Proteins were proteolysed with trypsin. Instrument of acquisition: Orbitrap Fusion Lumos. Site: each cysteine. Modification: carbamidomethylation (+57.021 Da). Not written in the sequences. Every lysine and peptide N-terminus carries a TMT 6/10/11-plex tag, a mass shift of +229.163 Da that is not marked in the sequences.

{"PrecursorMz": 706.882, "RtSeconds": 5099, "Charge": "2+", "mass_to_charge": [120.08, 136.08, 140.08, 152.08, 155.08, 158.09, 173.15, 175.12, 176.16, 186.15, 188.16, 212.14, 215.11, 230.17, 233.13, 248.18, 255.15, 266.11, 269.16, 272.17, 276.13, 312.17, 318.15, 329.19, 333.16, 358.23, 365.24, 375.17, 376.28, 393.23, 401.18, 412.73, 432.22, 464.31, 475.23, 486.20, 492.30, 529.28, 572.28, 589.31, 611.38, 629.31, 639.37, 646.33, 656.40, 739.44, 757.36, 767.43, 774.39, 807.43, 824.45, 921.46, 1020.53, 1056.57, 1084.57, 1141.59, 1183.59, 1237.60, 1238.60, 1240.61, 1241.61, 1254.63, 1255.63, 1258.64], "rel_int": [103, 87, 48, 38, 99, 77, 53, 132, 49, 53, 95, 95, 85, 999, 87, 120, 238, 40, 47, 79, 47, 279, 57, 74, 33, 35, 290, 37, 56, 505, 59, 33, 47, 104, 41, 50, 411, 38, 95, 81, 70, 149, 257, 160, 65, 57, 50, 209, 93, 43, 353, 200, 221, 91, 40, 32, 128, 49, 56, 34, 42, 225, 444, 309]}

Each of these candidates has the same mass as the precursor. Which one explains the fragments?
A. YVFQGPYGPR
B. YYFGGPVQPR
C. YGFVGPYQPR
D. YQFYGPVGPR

A

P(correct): 0.99
Annotated peaks:
230.17  intact tag
393.23  b1
492.30  b2
824.45  b5
365.24  a1
312.17  y3-NH3
639.37  b3
255.15  y2-NH3
1020.53  y9
767.43  b4
921.46  y8
646.33  y6
629.31  y6-NH3
175.12  y1
464.31  a2
120.08  immonium F
155.08  internal-GP
572.28  y5-NH3
774.39  y7
1056.57  a7
136.08  immonium Y
589.31  y5
272.17  y2
158.09  y1-NH3
329.19  y3
611.38  a3
739.44  a4
318.15  internal-GPY
757.36  y7-NH3
276.13  internal-FQ
432.22  internal-VFQG
807.43  b5-NH3
475.23  y4-NH3
1084.57  b7
375.17  internal-GPYG
333.16  internal-FQG
1141.59  b8